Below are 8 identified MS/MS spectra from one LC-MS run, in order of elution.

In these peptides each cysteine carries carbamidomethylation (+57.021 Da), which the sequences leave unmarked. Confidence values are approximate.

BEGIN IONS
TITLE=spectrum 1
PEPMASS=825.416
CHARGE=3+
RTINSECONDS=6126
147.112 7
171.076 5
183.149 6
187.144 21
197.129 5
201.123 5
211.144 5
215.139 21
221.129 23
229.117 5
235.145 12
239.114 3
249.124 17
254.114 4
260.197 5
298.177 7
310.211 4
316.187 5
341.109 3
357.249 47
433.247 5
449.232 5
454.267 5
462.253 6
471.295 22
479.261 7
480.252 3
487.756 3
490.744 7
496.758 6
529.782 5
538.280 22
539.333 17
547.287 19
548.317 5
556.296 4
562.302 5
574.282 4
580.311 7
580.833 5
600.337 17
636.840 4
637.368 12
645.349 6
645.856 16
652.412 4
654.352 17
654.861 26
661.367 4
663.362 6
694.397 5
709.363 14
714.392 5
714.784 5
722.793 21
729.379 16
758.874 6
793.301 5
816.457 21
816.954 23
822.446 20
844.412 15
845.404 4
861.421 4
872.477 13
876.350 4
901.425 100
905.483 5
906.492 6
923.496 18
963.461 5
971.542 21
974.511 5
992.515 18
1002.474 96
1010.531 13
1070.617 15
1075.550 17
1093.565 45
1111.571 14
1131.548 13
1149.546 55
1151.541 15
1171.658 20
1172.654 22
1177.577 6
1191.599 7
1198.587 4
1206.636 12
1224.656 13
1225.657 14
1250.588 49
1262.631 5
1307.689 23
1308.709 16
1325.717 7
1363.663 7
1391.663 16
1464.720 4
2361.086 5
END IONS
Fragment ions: 147.112 (y1 +K), 260.197 (y2 +L), 357.249 (y3 +P), 471.295 (y4 +N), 600.337 (y5 +E), 729.379 (y6 +E), 844.412 (y7 +D), 901.425 (y8 +G), 1002.474 (y9 +T), 1149.546 (y10 +F), 1250.588 (y11 +T), 1363.663 (y12 +L), 1464.720 (y13 +T), 215.139 (b2 +LT), 637.368 (b6), 694.397 (b7 +G), 822.446 (b8 +Q), 923.496 (b9 +T), 462.253 (b9++), 1010.531 (b10 +S), 1111.571 (b11 +T), 556.296 (b11++), 1224.656 (b12 +L), 1325.717 (b13 +T), 663.362 (b13++), 454.267 (y4-NH3), 1131.548 (y10-H2O), 197.129 (b2-H2O), 310.211 (b3-H2O), 548.317 (b5-H2O), 905.483 (b9-H2O), 992.515 (b10-H2O), 496.758 (b10-H2O++), 1093.565 (b11-H2O), 547.287 (b11-H2O++), 1206.636 (b12-H2O), 1307.689 (b13-H2O), 654.352 (b13-H2O++), 187.144 (a2), 183.149 (int PL-CO), 211.144 (int PL), 221.129 (int TF-CO), 239.114 (int TH), 249.124 (int TF), 298.177 (int TLT-H2O), 316.187 (int TLT), 1225.657 (b12 isotope)
Candidate sequences:
  LTLTHAGQTSTLTFTGDEENPLK	0.99
Molecular formula: C107H172N28O39
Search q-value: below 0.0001
From protein: Uncharacterized protein (Bd2058, Q6MLF3)
Location: 119-141
Organism: Bdellovibrio bacteriovorus

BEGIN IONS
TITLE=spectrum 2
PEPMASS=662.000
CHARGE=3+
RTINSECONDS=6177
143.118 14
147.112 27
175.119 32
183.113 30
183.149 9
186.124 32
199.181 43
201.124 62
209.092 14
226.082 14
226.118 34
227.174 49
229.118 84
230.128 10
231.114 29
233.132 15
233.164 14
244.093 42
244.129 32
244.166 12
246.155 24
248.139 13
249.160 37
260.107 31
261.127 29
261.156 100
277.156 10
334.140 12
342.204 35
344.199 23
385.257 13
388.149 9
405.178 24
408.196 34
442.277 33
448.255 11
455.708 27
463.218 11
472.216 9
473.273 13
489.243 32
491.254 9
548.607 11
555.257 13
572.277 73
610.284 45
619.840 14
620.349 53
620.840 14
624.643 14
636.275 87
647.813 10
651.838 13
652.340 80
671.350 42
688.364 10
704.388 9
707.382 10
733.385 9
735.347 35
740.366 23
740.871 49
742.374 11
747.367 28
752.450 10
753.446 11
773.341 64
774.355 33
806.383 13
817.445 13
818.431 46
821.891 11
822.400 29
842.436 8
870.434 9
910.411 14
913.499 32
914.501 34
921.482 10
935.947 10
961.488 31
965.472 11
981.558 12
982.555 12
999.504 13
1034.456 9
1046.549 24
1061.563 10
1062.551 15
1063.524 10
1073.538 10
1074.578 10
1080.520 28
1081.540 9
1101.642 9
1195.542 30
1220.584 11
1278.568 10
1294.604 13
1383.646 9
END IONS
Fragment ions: 147.112 (y1 +K), 261.156 (y2 +N), 463.218 (y4 +SD), 610.284 (y5 +F), 773.341 (y6 +Y), 910.411 (y7 +H), 455.708 (y7++), 1080.520 (y9 +GL), 1195.542 (y10 +D), 1294.604 (y11 +V), 647.813 (y11++), 740.366 (y13++ +GK), 821.891 (y14++ +Y), 935.947 (y16++ +DL), 229.118 (b2 +LD), 342.204 (b3 +L), 961.488 (b9), 1074.578 (b10 +L), 244.129 (y2-NH3), 201.124 (a2), 448.255 (int YGKV)
Candidate sequences:
  LDLYGKVDGLHYFSDNK	0.99
Molecular formula: C91H134N22O28
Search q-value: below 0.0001
From protein: Outer membrane porin C (ompC, P06996)
Location: 32-48
Organism: Escherichia coli

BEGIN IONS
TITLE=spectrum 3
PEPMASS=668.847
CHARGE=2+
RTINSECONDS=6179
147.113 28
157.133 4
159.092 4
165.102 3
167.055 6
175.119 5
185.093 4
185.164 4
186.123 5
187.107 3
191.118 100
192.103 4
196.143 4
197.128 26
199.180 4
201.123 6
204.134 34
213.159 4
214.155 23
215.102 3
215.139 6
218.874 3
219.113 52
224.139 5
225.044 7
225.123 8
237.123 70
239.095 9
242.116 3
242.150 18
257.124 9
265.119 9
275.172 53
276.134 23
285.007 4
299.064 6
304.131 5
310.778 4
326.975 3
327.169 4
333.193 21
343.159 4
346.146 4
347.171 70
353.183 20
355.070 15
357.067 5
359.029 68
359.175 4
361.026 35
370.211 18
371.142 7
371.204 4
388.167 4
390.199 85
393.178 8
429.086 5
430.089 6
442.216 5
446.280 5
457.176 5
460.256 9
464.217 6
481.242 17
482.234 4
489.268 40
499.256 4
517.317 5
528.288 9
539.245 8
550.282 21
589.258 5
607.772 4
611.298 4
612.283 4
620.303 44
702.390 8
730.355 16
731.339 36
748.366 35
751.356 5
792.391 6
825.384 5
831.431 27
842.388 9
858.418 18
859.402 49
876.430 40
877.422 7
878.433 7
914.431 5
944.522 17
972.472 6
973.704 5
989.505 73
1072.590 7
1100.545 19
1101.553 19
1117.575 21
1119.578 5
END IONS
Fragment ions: 147.113 (y1 +K), 333.193 (y2 +W), 446.280 (y3 +L), 517.317 (y4 +A), 702.390 (y6 +NA), 831.431 (y7 +E), 944.522 (y8 +I), 1072.590 (y9 +Q), 265.119 (b2 +TY), 393.178 (b3 +Q), 528.288 (y9-NH3++), 731.339 (b6-H2O), 237.123 (a2), 159.092 (imm W)
Candidate sequences:
  TYQIENAALWK	0.90
Molecular formula: C62H93N15O18
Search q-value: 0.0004
From protein: Noncanonical pyrimidine nucleotidase, YjjG family (B9G79_08915, A0A1Z3N8A9)
Location: 44-54
Organism: Bdellovibrio bacteriovorus
Probable co-eluting peptide: AFQLQQMVDAGK (2+, m/z 668.34): 204.134 (y2), 219.113 (b2), 275.172 (y3), 347.171 (b3), 390.199 (y4), 460.256 (b4), 489.268 (y5), 748.366 (y7), 876.430 (y8), 989.505 (y9), 1117.575 (y10)

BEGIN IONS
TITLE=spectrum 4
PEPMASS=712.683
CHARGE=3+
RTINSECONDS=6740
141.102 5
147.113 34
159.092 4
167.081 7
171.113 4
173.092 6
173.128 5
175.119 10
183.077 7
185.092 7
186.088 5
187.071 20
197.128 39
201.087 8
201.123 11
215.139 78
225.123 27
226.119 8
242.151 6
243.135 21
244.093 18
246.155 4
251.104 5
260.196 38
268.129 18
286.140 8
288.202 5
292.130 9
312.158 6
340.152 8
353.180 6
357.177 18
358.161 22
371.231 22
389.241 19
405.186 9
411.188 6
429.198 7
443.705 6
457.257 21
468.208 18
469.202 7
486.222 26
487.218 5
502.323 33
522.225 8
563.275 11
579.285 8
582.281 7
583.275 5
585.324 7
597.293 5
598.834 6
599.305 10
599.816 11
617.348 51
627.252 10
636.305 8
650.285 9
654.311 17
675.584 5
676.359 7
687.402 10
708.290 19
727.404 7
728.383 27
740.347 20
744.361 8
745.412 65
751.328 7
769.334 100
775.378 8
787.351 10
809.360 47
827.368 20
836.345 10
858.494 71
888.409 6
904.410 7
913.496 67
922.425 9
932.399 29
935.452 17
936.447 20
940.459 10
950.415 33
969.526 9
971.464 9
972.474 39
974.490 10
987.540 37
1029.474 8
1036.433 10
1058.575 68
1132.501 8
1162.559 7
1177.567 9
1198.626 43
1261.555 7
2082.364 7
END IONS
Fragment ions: 147.113 (y1 +K), 260.196 (y2 +I), 389.241 (y3 +E), 502.323 (y4 +L), 617.348 (y5 +D), 745.412 (y6 +Q), 858.494 (y7 +L), 987.540 (y8 +E), 1058.575 (y9 +A), 243.135 (b2 +EL), 429.198 (b4 +GE), 787.351 (b7 +KDD), 950.415 (b8 +Y), 371.231 (y3-H2O), 727.404 (y6-H2O), 728.383 (y6-NH3), 969.526 (y8-H2O), 225.123 (b2-H2O), 411.188 (b4-H2O), 654.311 (b6-H2O), 769.334 (b7-H2O), 932.399 (b8-H2O), 809.360 (b14-NH3++), 215.139 (a2), 171.113 (int LG), 173.092 (int AE-CO), 183.077 (int AE-H2O), 187.071 (int GE), 201.087 (int AE), 242.151 (int LQ), 244.093 (int QD), 292.130 (int YQ), 340.152 (int DLE-H2O), 357.177 (int LQD), 358.161 (int DLE), 486.222 (int ELQD), 522.225 (int KDDY)
Candidate sequences:
  ELGEKDDYQAELQDLEIK	0.99
Molecular formula: C92H146N22O36
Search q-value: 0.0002
From protein: Lon protease (lon, Q6MH16)
Location: 238-255
Organism: Bdellovibrio bacteriovorus

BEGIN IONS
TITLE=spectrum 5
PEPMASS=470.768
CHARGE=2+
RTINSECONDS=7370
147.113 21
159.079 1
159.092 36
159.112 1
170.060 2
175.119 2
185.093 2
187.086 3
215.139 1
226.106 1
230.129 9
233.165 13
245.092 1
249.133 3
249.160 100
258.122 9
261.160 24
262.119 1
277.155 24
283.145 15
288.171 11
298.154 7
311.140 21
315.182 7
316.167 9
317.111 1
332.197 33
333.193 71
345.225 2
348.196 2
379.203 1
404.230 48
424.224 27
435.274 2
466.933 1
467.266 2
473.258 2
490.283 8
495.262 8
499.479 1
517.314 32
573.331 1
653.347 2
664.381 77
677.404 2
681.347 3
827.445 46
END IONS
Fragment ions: 147.113 (y1 +K), 333.193 (y2 +W), 404.230 (y3 +A), 517.314 (y4 +L), 664.381 (y5 +F), 827.445 (y6 +Y), 277.155 (b2 +IY), 424.224 (b3 +F), 315.182 (y2-H2O), 316.167 (y2-NH3), 249.160 (a2), 230.129 (int AW-CO), 233.165 (int FL-CO), 258.122 (int AW), 261.160 (int FL), 283.145 (int YF-CO), 311.140 (int YF), 332.197 (int FLA), 495.262 (int YFLA), 159.092 (imm W)
Candidate sequences:
  IYFLAWK	0.99
Molecular formula: C50H69N9O9
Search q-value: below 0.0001
From protein: Vitamin B12-dependent ribonucleotide reductase (nrdJ, Q6MNP6)
Location: 692-698
Organism: Bdellovibrio bacteriovorus

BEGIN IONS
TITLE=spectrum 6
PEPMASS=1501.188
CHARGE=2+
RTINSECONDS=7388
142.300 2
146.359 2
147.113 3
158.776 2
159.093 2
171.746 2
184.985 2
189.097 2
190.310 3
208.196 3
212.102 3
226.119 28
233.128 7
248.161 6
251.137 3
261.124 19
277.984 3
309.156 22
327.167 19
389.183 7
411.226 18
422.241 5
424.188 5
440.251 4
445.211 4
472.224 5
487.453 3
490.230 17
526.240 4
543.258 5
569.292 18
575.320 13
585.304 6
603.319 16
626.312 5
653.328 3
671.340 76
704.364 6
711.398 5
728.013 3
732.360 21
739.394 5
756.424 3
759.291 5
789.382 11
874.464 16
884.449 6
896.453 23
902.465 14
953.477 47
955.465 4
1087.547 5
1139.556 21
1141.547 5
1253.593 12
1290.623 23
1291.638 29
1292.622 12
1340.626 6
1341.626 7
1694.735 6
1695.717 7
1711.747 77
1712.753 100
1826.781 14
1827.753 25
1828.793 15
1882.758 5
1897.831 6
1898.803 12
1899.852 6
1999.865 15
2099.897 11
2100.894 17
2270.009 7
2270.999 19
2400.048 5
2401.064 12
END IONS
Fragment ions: 147.113 (y1 +K), 248.161 (y2 +T), 411.226 (y3 +Y), 671.340 (y5 +PY), 896.453 (y7 +PQ), 953.477 (y8 +G), 1139.556 (y9 +W), 1253.593 (y10 +N), 1340.626 (y11 +S), 1711.747 (y14 +PNC), 1826.781 (y15 +D), 1897.831 (y16 +A), 2099.897 (y18 +TT), 2270.009 (y20 +GL), 261.124 (b2 +YP), 389.183 (b3 +Q), 490.230 (b4 +T), 603.319 (b5 +L), 732.360 (b6 +E), 789.382 (b7 +G), 902.465 (b8 +L), 1290.623 (b12), 653.328 (y5-H2O), 1694.735 (y14-NH3), 472.224 (b4-H2O), 585.304 (b5-H2O), 884.449 (b8-H2O), 1087.547 (b10-NH3), 233.128 (a2), 575.320 (a5), 704.364 (a6), 874.464 (a8), 212.102 (int PN), 226.119 (int PQ), 309.156 (int PQT-H2O), 327.167 (int PQT), 424.188 (int PYY), 440.251 (int PQTL), 569.292 (int PQTLE), 626.312 (int PQTLEG), 759.291 (int PNCSNW), 159.093 (imm W), 1341.626 (y11 isotope), 1712.753 (y14 isotope), 2100.894 (y18 isotope)
Candidate sequences:
  YPQTLEGLTTADPNCSNWGPQPYYTK	0.99
Molecular formula: C134H193N33O44S
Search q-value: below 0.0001
From protein: Type II secretion system core protein G (B9G79_10910, A0A1Z3N999)
Location: 66-91
Organism: Bdellovibrio bacteriovorus

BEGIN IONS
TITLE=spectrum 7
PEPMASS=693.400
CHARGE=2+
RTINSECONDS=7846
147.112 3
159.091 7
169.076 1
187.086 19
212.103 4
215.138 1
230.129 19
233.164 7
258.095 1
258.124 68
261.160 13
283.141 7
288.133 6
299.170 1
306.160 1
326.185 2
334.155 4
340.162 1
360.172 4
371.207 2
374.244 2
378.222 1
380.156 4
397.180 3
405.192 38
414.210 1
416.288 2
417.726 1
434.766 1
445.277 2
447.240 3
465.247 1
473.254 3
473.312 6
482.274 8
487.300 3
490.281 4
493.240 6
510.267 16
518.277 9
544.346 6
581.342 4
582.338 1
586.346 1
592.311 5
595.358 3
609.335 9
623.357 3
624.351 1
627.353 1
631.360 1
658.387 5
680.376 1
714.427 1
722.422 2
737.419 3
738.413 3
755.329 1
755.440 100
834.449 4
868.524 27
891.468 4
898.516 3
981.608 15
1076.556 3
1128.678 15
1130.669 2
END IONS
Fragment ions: 147.112 (y1 +K), 416.288 (y4 +GLV), 473.312 (y5 +G), 544.346 (y6 +A), 658.387 (y7 +N), 755.440 (y8 +P), 378.222 (y8++), 868.524 (y9 +L), 434.766 (y9++), 981.608 (y10 +L), 1128.678 (y11 +F), 258.124 (b2 +AW), 405.192 (b3 +F), 518.277 (b4 +L), 631.360 (b5 +L), 738.413 (y8-NH3), 230.129 (a2), 490.281 (a4), 212.103 (int PN), 233.164 (int FL-CO), 261.160 (int FL), 283.141 (int PNA), 299.170 (int AGGL), 306.160 (int WF-CO), 334.155 (int WF), 340.162 (int PNAG), 374.244 (int FLL), 397.180 (int PNAGG), 447.240 (int WFL), 510.267 (int PNAGGL), 159.091 (imm W)
Candidate sequences:
  AWFLLPNAGGLVK	0.99
Molecular formula: C68H104N16O15
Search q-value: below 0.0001

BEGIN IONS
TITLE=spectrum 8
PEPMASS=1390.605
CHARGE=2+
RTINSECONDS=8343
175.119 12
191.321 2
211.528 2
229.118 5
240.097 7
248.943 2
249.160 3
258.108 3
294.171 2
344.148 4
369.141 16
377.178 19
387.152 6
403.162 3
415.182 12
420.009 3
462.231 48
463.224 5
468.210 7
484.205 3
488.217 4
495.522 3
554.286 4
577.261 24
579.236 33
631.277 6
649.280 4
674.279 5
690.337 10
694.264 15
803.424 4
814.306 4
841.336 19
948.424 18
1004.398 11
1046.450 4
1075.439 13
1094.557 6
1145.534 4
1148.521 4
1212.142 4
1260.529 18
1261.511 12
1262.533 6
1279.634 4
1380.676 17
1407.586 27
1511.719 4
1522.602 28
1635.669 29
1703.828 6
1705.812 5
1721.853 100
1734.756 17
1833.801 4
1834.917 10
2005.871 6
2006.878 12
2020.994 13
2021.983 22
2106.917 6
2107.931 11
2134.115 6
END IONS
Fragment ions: 175.119 (y1 +R), 377.178 (y3 +SD), 579.236 (y5 +SD), 694.264 (y6 +D), 841.336 (y7 +F), 1004.398 (y8 +Y), 1075.439 (y9 +A), 1260.529 (y11 +GQ), 1407.586 (y12 +F), 1522.602 (y13 +D), 1635.669 (y14 +L), 1734.756 (y15 +V), 1833.801 (y16 +V), 2005.871 (y18 +GD), 2106.917 (y19 +T), 415.182 (b4), 674.279 (b6 +MQ), 1046.450 (b10), 1145.534 (b11 +V), 344.148 (int DID), 488.217 (int IDMQ), 2006.878 (y18 isotope), 2107.931 (y19 isotope)
Candidate sequences:
  ADIDMQTGDVVLDFGQAYFDSDSDR	0.99
Molecular formula: C118H174N30O46S
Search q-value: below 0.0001

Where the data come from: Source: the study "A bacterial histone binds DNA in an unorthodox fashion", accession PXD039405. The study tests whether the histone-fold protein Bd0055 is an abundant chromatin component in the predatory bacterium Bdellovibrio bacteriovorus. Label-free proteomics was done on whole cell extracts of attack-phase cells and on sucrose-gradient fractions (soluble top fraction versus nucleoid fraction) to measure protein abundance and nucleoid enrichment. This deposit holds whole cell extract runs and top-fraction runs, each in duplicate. Experimental condition: organism: Bdellovibrio bacteriovorus; material: cells; extract: whole cell extract; method: Q Exactive, HCD, 120 min gradient. Digested with trypsin. The data were collected using HCD fragmentation.